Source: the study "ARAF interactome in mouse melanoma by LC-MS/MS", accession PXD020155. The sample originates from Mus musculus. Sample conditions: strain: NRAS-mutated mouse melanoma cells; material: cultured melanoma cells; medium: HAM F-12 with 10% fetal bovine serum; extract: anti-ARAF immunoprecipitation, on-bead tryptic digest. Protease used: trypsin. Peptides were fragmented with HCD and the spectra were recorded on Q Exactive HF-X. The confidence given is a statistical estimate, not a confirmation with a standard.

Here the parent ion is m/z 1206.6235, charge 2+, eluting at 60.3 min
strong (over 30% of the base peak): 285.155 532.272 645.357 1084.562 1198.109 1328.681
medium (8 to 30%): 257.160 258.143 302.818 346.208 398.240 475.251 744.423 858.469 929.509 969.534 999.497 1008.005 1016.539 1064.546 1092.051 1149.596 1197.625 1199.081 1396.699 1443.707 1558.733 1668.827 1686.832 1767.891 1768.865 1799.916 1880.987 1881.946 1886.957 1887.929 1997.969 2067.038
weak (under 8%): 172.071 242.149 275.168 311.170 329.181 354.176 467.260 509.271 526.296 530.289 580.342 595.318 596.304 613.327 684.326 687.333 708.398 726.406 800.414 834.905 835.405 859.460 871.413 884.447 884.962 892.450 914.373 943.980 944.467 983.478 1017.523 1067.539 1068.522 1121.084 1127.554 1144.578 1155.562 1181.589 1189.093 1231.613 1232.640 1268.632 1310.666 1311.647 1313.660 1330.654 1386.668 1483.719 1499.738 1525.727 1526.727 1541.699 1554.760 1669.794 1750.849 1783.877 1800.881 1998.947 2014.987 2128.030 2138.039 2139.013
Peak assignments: y2 +QK (275.168); y3 +A (346.208); y4 +E (475.251); y5 +G (532.272); y6 +L (645.357); y7 +V (744.423); y8 +N (858.469); y9 +A (929.509); y10 +S (1016.539); y11 +Q (1144.578); y12 +S (1231.613); y13 +P (1328.681); y14 +D (1443.707); y15 +D (1558.733); y16 +K (1686.832); y17 +L (1799.916); y18 +S (1886.957); y18^2 (943.980); y19 +Q (2014.987); y19^2 (1008.005); y20^2 +I (1064.546); y21^2 +L (1121.084); y22^2 +G (1149.596); b2 +NG (172.071); b3 +L (285.155); b4 +I (398.240); b5 +Q (526.296); b6 +S (613.327); b7 +L (726.406); b9 +KD (969.534); b10 +D (1084.562); b12 +PS (1268.632); b13 +Q (1396.699); b14 +S (1483.719); b15 +A (1554.760); b16 +N (1668.827); b16^2 (834.905); b17 +V (1767.891); b17^2 (884.447); b18 +L (1880.987); b20 +GE (2067.038); b21 +A (2138.039); y2-17 (258.143); y3-17 (329.181); y10-17 (999.497); y11-17 (1127.554); y13-18 (1310.666); y13-17 (1311.647); y15-17 (1541.699); y16-17 (1669.794); y16-17^2 (835.405); y19-17 (1997.969); b5-17 (509.271); b6-18 (595.318); b6-17 (596.304); b7-18 (708.398); b10-17 (1067.539); b17-17 (1750.849); a3 (257.160); parent-18^2 (1197.625); parent-17^2 (1198.109); int IQ (242.149)
Likeliest peptide: NGLIQSLKDDPSQSANVLGEAQK
Estimated probability: 75%
Measured neutral mass: 2411.232 Da